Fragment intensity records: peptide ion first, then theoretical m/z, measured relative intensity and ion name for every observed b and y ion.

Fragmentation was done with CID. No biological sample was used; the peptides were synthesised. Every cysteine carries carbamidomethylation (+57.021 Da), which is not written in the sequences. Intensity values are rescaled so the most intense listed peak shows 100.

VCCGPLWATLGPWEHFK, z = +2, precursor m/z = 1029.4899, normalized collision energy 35
{294.181, 1} "y2+"
{420.137, 2} "b3+"
{431.240, 6} "y3+"
{477.158, 2} "b4+"
{507.264, 1} "y8++"
{560.283, 4} "y4+"
{574.211, 2} "b5+"
{593.306, 1} "y10++"
{686.346, 2} "y11++"
{687.295, 8} "b6+"
{746.362, 3} "y5+"
{791.414, 5} "y13++"
{819.925, 4} "y14++"
{843.415, 23} "y6+"
{873.375, 24} "b7+"
{899.940, 19} "y15++"
{900.436, 100} "y7+"
{944.412, 24} "b8+"
{956.437, 9} "b16++"
{979.956, 15} "y16++"
{1013.520, 24} "y8+"
{1045.459, 3} "b9+"
{1114.568, 44} "y9+"
{1158.543, 18} "b10+"
{1185.605, 72} "y10+"
{1215.565, 6} "b11+"
{1312.618, 1} "b12+"
{1371.684, 27} "y11+"
{1484.769, 2} "y12+"
{1498.697, 2} "b13+"
{1581.821, 9} "y13+"
{1627.740, 4} "b14+"
{1638.843, 8} "y14+"
{1764.798, 4} "b15+"
{1798.873, 4} "y15+"
{1911.867, 2} "b16+"

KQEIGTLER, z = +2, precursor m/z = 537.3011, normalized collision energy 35
{175.119, 6} "y1+"
{250.147, 1} "b4++"
{257.161, 7} "b2+"
{288.161, 1} "y5++"
{304.162, 4} "y2+"
{329.182, 1} "b6++"
{344.703, 3} "y6++"
{385.724, 1} "b7++"
{386.203, 7} "b3+"
{409.224, 1} "y7++"
{417.246, 6} "y3+"
{450.245, 1} "b8++"
{473.254, 6} "y8++"
{499.287, 8} "b4+"
{518.293, 6} "y4+"
{556.309, 1} "b5+"
{575.315, 50} "y5+"
{657.357, 1} "b6+"
{688.399, 42} "y6+"
{770.441, 2} "b7+"
{817.441, 90} "y7+"
{899.483, 8} "b8+"
{945.500, 100} "y8+"

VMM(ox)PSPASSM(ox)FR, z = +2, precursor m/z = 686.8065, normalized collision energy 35
{231.116, 1} "b2+"
{322.187, 1} "y2+"
{378.152, 18} "b3+"
{406.192, 1} "y7++"
{449.708, 1} "y8++"
{469.223, 1} "y3+"
{475.204, 1} "b4+"
{498.234, 3} "y9++"
{556.255, 3} "y4+"
{562.236, 7} "b5+"
{571.752, 68} "y10++"
{637.272, 6} "y11++"
{643.287, 4} "y5+"
{659.289, 2} "b6+"
{714.324, 1} "y6+"
{730.326, 2} "b7+"
{811.377, 17} "y7+"
{817.358, 1} "b8+"
{898.409, 3} "y8+"
{904.390, 1} "b9+"
{995.461, 100} "y9+"
{1051.426, 1} "b10+"
{1142.497, 4} "y10+"
{1198.494, 1} "b11+"

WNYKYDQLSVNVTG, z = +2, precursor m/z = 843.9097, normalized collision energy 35
{276.155, 2} "y3+"
{301.130, 5} "b2+"
{390.198, 5} "y4+"
{464.193, 5} "b3+"
{489.267, 2} "y5+"
{556.264, 1} "b8++"
{576.299, 9} "y6+"
{592.288, 5} "b4+"
{612.317, 1} "y11++"
{649.314, 1} "b10++"
{689.383, 8} "y7+"
{693.849, 2} "y12++"
{706.336, 22} "b11++"
{750.870, 1} "y13++"
{755.870, 100} "b12++"
{806.394, 43} "b13++"
{817.441, 8} "y8+"
{870.378, 10} "b6+"
{932.468, 2} "y9+"
{998.437, 13} "b7+"
{1095.532, 4} "y10+"
{1111.521, 33} "b8+"
{1198.553, 10} "b9+"
{1223.627, 5} "y11+"
{1297.621, 28} "b10+"
{1386.690, 6} "y12+"
{1411.664, 5} "b11+"
{1510.733, 3} "b12+"

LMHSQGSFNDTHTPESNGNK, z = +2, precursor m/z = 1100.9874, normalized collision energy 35
{382.191, 6} "b3+"
{432.220, 1} "y4+"
{469.223, 3} "b4+"
{519.252, 18} "y5+"
{597.281, 11} "b5+"
{600.268, 4} "y11++"
{648.295, 3} "y6+"
{654.303, 6} "b6+"
{728.817, 16} "b13++"
{741.335, 8} "b7+"
{745.348, 100} "y7+"
{777.344, 1} "b14++"
{802.850, 5} "y15++"
{841.865, 4} "b15++"
{846.395, 41} "y8+"
{866.880, 2} "y16++"
{885.381, 1} "b16++"
{888.403, 8} "b8+"
{910.396, 8} "y17++"
{942.402, 5} "b17++"
{970.913, 3} "b18++"
{978.925, 50} "y18++"
{983.454, 19} "y9+"
{1002.446, 10} "b9+"
{1027.935, 33} "b19++"
{1044.445, 4} "y19++"
{1084.502, 69} "y10+"
{1117.473, 56} "b10+"
{1199.529, 9} "y11+"
{1218.521, 9} "b11+"
{1313.572, 15} "y12+"
{1355.580, 35} "b12+"
{1456.627, 72} "b13+"
{1460.640, 13} "y13+"
{1547.672, 7} "y14+"
{1604.694, 32} "y15+"
{1682.723, 18} "b15+"
{1732.752, 5} "y16+"
{1769.755, 3} "b16+"
{1819.784, 14} "y17+"
{1883.798, 5} "b17+"
{1940.819, 2} "b18+"

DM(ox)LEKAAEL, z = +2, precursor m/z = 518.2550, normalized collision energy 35
{261.145, 15} "y2+"
{263.070, 37} "b2+"
{266.160, 1} "y5++"
{317.149, 1} "b5++"
{332.182, 5} "y3+"
{352.668, 2} "b6++"
{376.154, 17} "b3+"
{387.224, 29} "y7++"
{388.186, 9} "b7++"
{403.219, 12} "y4+"
{452.708, 100} "b8++"
{460.742, 8} "y8++"
{505.196, 29} "b4+"
{531.314, 22} "y5+"
{633.291, 7} "b5+"
{660.356, 37} "y6+"
{704.328, 12} "b6+"
{773.440, 73} "y7+"
{775.365, 75} "b7+"
{904.408, 94} "b8+"
{920.476, 1} "y8+"

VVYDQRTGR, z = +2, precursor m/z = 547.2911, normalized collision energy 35
{175.119, 4} "y1+"
{199.144, 5} "b2+"
{232.140, 3} "y2+"
{245.148, 1} "y4++"
{309.178, 100} "y5++"
{333.188, 10} "y3+"
{362.207, 1} "b3+"
{366.691, 4} "y6++"
{381.201, 1} "b6++"
{448.223, 16} "y7++"
{460.235, 1} "b8++"
{477.234, 4} "b4+"
{489.289, 4} "y4+"
{497.757, 7} "y8++"
{605.293, 1} "b5+"
{617.348, 9} "y5+"
{732.375, 2} "y6+"
{761.394, 3} "b6+"
{862.442, 1} "b7+"
{895.438, 4} "y7+"
{919.463, 5} "b8+"